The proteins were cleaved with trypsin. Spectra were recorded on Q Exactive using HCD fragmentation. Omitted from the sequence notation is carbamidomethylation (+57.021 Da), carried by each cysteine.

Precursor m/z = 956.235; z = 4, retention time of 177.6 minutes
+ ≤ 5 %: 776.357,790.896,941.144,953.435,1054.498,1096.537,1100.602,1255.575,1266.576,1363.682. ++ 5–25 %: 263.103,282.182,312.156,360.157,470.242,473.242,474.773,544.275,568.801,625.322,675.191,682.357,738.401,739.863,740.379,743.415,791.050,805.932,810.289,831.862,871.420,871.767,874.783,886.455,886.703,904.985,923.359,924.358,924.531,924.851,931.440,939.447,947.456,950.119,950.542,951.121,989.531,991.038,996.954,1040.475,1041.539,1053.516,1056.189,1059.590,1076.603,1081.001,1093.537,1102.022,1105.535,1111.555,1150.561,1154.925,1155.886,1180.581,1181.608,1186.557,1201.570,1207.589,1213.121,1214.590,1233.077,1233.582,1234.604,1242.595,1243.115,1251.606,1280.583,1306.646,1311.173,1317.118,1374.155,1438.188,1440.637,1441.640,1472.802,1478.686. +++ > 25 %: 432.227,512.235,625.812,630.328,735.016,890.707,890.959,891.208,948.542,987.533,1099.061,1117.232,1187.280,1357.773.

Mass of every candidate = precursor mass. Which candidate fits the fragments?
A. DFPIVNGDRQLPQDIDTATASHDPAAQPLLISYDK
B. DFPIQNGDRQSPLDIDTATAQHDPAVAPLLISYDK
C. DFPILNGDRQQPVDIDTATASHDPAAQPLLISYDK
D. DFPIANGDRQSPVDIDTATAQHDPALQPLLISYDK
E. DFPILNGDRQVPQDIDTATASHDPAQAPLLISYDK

D = DFPIANGDRQSPVDIDTATAQHDPALQPLLISYDK.

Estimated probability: 0.99
Fragment annotation: y_8 = 948.542, y_31^3+ = 1117.232, y_33^3+ = 1187.280, y_12 = 1357.773, y_33^4+ isotope = 890.959, y_33^4+ 2nd isotope = 891.208, y_20^2+ = 1099.061, y_4 = 512.235, y_33^4+ = 890.707, b_3 = 360.157, y_5 = 625.322, y_30^3+ = 1093.537, b_2 = 263.103, b_11 = 1201.570, y_8^2+ = 474.773, y_19^2+ = 1041.539, y_22^2+ = 1213.121, y_9 = 1076.603, y_32^3+ = 1154.925, y_6 = 738.401, y_24^2+ = 1311.173, y_13 = 1472.802, internal PIA = 282.182, b_23^2+ isotope = 1233.582, b_25^2+ = 1317.118, y_9-NH3 = 1059.590, y_18^2+ = 991.038, b_5 = 544.275, b_4 = 473.242, internal PVD = 312.156, y_16^2+ = 904.985, b_23^2+ = 1233.077